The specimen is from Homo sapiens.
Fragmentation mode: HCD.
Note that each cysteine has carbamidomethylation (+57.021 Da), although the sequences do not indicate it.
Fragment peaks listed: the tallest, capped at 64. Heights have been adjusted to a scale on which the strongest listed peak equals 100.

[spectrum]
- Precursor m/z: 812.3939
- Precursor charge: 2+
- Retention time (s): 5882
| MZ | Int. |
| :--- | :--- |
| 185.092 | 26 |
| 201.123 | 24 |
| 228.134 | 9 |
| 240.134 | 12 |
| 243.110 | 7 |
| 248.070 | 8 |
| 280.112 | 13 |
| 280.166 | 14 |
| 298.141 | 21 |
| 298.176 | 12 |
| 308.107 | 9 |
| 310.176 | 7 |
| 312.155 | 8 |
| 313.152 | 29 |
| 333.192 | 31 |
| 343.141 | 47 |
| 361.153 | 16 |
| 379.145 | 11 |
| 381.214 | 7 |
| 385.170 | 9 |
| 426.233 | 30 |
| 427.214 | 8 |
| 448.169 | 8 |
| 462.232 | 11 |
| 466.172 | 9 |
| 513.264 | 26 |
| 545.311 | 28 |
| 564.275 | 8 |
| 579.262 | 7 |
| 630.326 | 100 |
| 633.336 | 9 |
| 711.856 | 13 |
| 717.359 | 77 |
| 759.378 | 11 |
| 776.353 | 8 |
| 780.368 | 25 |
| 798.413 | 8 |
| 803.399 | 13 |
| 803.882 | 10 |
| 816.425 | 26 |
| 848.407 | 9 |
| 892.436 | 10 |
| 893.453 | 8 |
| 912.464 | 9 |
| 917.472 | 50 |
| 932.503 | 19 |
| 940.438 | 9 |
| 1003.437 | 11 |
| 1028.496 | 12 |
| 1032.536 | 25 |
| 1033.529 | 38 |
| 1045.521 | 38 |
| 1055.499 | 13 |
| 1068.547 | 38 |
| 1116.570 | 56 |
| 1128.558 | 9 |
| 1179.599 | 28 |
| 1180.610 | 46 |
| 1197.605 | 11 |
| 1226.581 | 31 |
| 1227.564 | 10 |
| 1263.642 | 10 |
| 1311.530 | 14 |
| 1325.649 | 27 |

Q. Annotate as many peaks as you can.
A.
- 333.192: y(2)
- 462.232: y(3)
- 630.326: y(5)
- 717.359: y(6)
- 816.425: y(7)
- 917.472: y(8)
- 1045.521: y(9)
- 1116.570: y(10)
- 1263.642: y(11)
- 201.123: b(2)
- 361.153: b(3)
- 579.262: b(5)
- 798.413: y(7)-H2O
- 1028.496: y(9)-NH3
- 343.141: b(3)-H2O
- 803.399: p-H2O²⁺
- 803.882: p-NH3²⁺
- 185.092: internal SP
- 248.070: internal SC
- 280.112: internal CF-CO
- 298.141: internal PAE
- 308.107: internal CF
- 379.145: internal CFA
- 385.170: internal SPAE
- 426.233: internal PAEK
- 466.172: internal SCFA

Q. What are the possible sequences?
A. LSCFAQTVSPAEKW - 99%

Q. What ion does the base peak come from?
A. m/z 630.326 is y(5): the last 5 residues (PAEKW), charge 1+.

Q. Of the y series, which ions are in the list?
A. y2, y3, y5, y6, y7, y8, y9, y10 and y11.

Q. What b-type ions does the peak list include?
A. b2, b3 and b5.